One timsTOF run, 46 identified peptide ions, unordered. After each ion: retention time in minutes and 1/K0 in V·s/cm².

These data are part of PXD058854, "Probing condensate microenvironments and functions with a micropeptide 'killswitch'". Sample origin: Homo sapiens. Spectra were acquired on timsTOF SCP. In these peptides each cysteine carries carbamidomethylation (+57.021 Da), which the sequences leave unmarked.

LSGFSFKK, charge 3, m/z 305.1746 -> 1/K0 0.659, RT 23.8 min
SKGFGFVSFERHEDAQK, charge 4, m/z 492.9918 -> 1/K0 0.788, RT 27.0 min
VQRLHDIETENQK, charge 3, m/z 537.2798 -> 1/K0 0.824, RT 13.4 min
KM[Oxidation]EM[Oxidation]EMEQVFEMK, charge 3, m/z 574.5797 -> 1/K0 0.811, RT 41.2 min
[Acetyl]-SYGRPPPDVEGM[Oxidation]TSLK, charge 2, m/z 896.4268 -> 1/K0 1.124, RT 35.1 min
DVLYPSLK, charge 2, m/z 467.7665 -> 1/K0 0.831, RT 32.0 min
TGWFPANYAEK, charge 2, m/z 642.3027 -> 1/K0 0.975, RT 36.0 min
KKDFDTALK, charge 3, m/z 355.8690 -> 1/K0 0.682, RT 13.6 min
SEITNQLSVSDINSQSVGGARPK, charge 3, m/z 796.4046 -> 1/K0 0.988, RT 32.0 min
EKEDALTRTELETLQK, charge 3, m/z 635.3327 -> 1/K0 0.871, RT 27.3 min
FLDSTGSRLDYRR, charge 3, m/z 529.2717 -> 1/K0 0.834, RT 22.3 min
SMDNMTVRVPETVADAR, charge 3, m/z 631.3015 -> 1/K0 0.846, RT 32.8 min
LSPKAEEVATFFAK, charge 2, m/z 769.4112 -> 1/K0 1.086, RT 37.8 min
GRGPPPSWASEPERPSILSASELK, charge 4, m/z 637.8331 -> 1/K0 0.789, RT 36.5 min
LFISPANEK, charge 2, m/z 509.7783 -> 1/K0 0.841, RT 27.1 min
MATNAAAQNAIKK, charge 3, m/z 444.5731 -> 1/K0 0.794, RT 13.5 min
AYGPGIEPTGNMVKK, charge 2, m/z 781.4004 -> 1/K0 1.056, RT 23.5 min
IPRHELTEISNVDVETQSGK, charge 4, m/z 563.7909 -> 1/K0 0.890, RT 27.1 min
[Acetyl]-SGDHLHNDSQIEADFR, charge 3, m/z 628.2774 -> 1/K0 0.849, RT 26.5 min
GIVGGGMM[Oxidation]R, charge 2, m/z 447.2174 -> 1/K0 0.784, RT 17.0 min
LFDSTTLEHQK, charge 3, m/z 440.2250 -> 1/K0 0.742, RT 23.4 min
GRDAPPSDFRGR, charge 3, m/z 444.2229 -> 1/K0 0.789, RT 12.3 min
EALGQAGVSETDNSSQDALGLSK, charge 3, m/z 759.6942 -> 1/K0 0.995, RT 31.0 min
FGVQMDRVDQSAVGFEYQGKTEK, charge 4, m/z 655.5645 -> 1/K0 0.923, RT 35.0 min
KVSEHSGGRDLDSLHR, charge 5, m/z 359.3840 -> 1/K0 0.703, RT 11.8 min
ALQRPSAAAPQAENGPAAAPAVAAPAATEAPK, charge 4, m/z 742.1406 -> 1/K0 1.032, RT 28.1 min
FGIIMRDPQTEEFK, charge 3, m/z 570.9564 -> 1/K0 0.811, RT 36.9 min
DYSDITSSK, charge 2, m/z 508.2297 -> 1/K0 0.835, RT 15.8 min
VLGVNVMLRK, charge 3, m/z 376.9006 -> 1/K0 0.703, RT 32.5 min
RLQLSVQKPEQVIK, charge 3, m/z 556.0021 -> 1/K0 0.867, RT 27.7 min
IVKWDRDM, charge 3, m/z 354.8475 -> 1/K0 0.684, RT 22.7 min
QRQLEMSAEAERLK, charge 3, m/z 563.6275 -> 1/K0 0.871, RT 20.8 min
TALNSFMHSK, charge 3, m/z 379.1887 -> 1/K0 0.704, RT 24.3 min
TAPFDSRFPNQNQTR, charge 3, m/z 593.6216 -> 1/K0 0.804, RT 24.1 min
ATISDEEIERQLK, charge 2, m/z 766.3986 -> 1/K0 1.077, RT 28.0 min
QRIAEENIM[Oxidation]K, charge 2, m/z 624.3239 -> 1/K0 0.929, RT 18.5 min
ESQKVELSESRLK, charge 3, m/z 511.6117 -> 1/K0 0.820, RT 16.5 min
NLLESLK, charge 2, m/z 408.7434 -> 1/K0 0.774, RT 32.7 min
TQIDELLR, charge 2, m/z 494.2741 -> 1/K0 0.833, RT 34.1 min
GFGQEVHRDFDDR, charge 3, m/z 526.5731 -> 1/K0 0.812, RT 19.8 min
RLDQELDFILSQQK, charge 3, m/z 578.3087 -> 1/K0 0.856, RT 45.3 min
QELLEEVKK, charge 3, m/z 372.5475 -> 1/K0 0.688, RT 20.8 min
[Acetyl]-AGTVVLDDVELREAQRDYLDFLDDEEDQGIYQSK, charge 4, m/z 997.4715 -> 1/K0 1.128, RT 59.9 min
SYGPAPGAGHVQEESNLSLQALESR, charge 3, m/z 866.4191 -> 1/K0 0.986, RT 36.9 min
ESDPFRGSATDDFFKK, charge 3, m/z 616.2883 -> 1/K0 0.914, RT 32.5 min
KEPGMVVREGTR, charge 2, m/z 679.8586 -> 1/K0 1.028, RT 32.7 min